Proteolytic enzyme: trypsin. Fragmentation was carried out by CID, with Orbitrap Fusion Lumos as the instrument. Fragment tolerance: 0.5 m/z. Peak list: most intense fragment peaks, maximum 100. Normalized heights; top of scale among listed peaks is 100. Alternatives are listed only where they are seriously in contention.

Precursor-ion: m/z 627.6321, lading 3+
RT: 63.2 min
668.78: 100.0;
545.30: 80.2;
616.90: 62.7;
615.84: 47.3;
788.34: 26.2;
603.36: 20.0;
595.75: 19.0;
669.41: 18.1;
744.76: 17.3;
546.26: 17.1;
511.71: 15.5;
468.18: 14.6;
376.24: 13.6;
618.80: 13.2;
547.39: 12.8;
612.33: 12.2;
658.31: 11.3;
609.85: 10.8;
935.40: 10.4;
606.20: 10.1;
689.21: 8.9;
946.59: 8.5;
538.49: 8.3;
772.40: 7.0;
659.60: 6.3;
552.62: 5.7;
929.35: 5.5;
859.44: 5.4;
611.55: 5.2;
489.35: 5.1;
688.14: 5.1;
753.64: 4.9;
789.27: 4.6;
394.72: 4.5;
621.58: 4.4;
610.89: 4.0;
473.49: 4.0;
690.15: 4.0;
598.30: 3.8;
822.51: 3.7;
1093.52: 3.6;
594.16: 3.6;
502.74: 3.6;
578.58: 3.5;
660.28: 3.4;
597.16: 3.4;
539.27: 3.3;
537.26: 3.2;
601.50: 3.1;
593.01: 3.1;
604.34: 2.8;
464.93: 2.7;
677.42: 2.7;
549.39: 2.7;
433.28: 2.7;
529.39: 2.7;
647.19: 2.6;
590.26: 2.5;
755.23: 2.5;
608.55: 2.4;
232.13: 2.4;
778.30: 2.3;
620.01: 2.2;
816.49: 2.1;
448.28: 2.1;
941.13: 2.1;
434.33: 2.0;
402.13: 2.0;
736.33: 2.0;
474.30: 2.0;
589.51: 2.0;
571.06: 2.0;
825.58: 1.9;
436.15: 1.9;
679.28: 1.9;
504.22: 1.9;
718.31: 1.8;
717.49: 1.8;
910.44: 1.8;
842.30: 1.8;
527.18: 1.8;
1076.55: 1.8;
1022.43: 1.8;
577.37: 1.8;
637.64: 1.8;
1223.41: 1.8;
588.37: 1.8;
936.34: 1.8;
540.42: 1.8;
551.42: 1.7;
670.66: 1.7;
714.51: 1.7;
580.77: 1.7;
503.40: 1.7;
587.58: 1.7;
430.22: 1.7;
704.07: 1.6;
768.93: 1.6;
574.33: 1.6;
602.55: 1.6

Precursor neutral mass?
1879.874 Da. Working: subtract the proton mass 1.00728 from the m/z, then multiply by 3.

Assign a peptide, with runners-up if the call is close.
[TMT6plex]-DDDNVFSSNLPSEGR (confidence 99%)

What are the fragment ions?
232.13: y2 | 448.28: y4 | 468.18: b6(2+) | 502.74: b7-18(2+) | 511.71: b7(2+) | 538.49: y10-18(2+) | 545.30: y5 | 546.26: y5 isotope | 603.36: b9-18(2+) | 612.33: b9(2+) | 658.31: y6 | 668.78: b10(2+) | 689.21: b4 | 690.15: b4 isotope | 772.40: y7 | 788.34: b5 | 789.27: b5 isotope | 859.44: y8 | 935.40: b6 | 936.34: b6 isotope | 946.59: y9 | 1022.43: b7 | 1093.52: y10

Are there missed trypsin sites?
Zero.

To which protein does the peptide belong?
Isoform B of Protein SON (SON, P18583-3), residues 2207 to 2221.

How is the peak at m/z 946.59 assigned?
mz=946.59; ion=y9; description=the last 9 residues (SSNLPSEGR), charge 1+